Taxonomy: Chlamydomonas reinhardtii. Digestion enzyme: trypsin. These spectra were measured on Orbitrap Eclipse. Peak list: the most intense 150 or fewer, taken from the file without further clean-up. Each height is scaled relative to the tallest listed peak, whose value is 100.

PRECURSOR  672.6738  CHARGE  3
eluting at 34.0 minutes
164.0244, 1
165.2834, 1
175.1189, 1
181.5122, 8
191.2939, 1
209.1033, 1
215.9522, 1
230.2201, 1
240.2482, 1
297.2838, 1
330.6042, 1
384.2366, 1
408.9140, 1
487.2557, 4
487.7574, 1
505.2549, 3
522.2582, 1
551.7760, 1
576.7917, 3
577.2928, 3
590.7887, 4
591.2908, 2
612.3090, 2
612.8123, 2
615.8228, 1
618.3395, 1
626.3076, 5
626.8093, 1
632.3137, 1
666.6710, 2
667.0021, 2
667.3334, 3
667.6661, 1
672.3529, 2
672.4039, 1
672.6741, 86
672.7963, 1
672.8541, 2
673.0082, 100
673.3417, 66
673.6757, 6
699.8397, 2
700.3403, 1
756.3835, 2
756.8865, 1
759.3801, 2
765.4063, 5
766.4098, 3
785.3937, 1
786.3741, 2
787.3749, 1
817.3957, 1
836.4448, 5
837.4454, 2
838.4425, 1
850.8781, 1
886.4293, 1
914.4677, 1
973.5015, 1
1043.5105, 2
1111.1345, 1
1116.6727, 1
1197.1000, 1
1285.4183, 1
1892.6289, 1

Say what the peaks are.
y_1 (175.1189); internal HA (209.1033); b_3 (384.2366); y_8++ (487.2557); y_8++ M+1 (487.7574); y_4 (505.2549); b_9++ (522.2582); y_9++ (551.7760); b_10++ (590.7887); b_10++ M+1 (591.2908); y_10++ (615.8228); y_5 (618.3395); b_11++ (626.3076); b_11++ M+1 (626.8093); parent-H2O+++ (666.6710); parent-NH3+++ (667.0021); parent-NH3+++ M+1 (667.3334); parent-NH3+++ M+2 (667.6661); parent+++ (672.6741); parent+++ M+1 (673.0082); parent+++ M+2 (673.3417); parent+++ M+3 (673.6757); b_12++ (699.8397); b_12++ M+1 (700.3403); b_13++ (756.3835); b_13++ M+1 (756.8865); y_13++ (759.3801); y_6 (765.4063); y_6 M+1 (766.4098); b_7 (786.3741); b_7 M+1 (787.3749); y_7 (836.4448); y_7 M+1 (837.4454); y_7 M+2 (838.4425); y_15-NH3++ (886.4293); b_8 (914.4677); y_8 (973.5015); b_9 (1043.5105)

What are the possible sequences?
NIRDGTEKEHAFLGLC(+57.02)R
Match probability: 99%

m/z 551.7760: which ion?
What appears at m/z 551.7760 is y_9++, namely the last 9 residues (EHAFLGLCR), charge 2+.